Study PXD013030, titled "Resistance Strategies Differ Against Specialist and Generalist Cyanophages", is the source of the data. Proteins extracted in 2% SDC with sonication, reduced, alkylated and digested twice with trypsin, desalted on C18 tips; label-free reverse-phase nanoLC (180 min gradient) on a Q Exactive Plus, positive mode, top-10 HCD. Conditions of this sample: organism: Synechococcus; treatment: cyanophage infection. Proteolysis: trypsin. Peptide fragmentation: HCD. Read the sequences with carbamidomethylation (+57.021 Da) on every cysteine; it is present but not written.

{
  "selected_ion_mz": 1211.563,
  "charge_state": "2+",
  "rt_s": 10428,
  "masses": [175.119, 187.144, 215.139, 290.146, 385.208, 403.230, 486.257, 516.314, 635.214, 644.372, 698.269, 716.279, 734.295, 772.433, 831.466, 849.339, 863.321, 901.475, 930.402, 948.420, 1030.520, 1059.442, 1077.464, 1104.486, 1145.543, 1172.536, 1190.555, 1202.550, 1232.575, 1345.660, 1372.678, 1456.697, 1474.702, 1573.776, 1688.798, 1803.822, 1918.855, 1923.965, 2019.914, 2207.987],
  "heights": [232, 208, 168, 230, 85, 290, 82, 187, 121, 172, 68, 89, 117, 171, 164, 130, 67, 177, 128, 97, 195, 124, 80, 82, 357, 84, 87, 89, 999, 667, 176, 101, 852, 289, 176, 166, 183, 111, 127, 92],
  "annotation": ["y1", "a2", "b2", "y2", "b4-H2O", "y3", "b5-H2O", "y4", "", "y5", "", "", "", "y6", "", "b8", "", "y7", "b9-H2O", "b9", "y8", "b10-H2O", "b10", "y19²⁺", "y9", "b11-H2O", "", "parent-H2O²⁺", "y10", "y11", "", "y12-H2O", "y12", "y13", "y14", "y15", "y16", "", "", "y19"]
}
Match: TISTTDDDVELSDEEQQLLDR (prob. 0.99)
Modifications: none
Molecular formula: C98H160N26O45
Calculated mass: 2421.1031 Da
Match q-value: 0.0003